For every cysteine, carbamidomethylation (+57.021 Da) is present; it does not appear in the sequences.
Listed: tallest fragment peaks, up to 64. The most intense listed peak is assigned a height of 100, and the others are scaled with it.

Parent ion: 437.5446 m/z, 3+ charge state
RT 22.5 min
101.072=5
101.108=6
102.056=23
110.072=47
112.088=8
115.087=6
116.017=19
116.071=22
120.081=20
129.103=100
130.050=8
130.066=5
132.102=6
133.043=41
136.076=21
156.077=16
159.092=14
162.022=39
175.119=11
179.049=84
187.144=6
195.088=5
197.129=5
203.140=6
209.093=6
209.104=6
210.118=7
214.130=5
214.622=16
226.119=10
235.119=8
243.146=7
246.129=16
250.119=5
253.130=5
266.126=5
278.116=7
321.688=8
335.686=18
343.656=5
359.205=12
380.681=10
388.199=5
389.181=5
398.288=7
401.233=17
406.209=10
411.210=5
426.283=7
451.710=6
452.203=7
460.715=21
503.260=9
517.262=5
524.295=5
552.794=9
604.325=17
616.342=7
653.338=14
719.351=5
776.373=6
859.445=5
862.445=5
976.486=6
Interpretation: KNYEGDGRLVC
Assignment confidence: 99%
Formula: C54H87N17O19S
Theoretical neutral mass: 1309.6085 Da
Share of listed intensity explained: 35%
Backbone bonds with an ion: 8 of 10
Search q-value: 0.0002
Stretches of unproven order: K1-N2, G7-R8
Peak annotations:
179.049: y1
278.116: y2
604.325: y5
719.351: y6
776.373: y7
243.146: b2
406.209: b3
460.715: b8++
517.262: b9++
226.119: b2-NH3
388.199: b3-H2O
389.181: b3-NH3
451.710: b8-H2O++
452.203: b8-NH3++
101.108: a1
426.283: internal-GRLV
102.056: E immonium
112.088: R-NH3 immonium
133.043: C(cam) immonium
136.076: Y immonium

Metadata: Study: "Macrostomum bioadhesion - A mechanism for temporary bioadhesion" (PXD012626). The sample under study is from Macrostomum lignano. Sample conditions: strain: DV1; material: tail tissue; extract: deglycosylated. Digest: Lys-N. Acquisition details: instrument Q Exactive, fragmentation HCD.